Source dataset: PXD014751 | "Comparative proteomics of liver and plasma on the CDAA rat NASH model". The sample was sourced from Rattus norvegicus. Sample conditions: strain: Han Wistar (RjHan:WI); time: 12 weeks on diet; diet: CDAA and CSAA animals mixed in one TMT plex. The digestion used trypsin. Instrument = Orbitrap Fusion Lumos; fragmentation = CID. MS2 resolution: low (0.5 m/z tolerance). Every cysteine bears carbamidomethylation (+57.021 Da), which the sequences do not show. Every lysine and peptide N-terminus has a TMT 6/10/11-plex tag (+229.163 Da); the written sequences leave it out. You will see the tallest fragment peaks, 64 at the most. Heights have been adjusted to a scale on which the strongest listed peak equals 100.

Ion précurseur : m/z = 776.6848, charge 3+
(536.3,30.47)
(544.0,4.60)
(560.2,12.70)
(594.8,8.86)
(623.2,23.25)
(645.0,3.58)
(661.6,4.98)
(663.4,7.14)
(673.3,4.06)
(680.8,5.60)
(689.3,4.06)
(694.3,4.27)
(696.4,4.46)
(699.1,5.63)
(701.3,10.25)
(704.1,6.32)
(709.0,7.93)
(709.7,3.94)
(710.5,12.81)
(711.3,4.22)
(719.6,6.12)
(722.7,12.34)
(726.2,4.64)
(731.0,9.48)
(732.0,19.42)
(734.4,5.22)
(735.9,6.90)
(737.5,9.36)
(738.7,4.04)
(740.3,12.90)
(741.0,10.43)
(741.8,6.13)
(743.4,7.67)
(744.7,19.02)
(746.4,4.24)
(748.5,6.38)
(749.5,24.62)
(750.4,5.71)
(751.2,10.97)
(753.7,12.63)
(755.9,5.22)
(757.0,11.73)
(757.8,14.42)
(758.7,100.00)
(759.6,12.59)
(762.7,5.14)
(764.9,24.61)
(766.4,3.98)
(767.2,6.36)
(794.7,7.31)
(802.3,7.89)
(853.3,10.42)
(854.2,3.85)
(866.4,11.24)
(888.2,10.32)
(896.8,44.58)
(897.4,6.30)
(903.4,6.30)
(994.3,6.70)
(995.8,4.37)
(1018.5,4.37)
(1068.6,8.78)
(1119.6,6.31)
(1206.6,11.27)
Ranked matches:
- EDAQETDTSQQDQSPTYR (90%)
Modified residues: only the fixed ones; Matched intensity: 29%; Backbone bonds with an ion: 9 of 17; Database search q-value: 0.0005; Neutral mass: 2327.033 Da; Peptide ends: one end was not made by the enzyme; Order not fixed by the main ion series: E1-Q4, D12-Q13, P15-R18
Fragment assignments:
| m/z | ion |
|---|---|
| 896.8 | b14++ |
| 536.3 | y4 |
| 623.2 | y5 |
| 732.0 | b11++ |
| 560.2 | b8++ |
| 1206.6 | b9 |
| 866.4 | y7 |
| 853.3 | b13++ |
| 594.8 | b9-H2O++ |
| 1068.6 | b17-H2O++ |
| 802.3 | b5 |
| 903.4 | b6 |
| 1018.5 | b7 |
| 673.3 | b4 |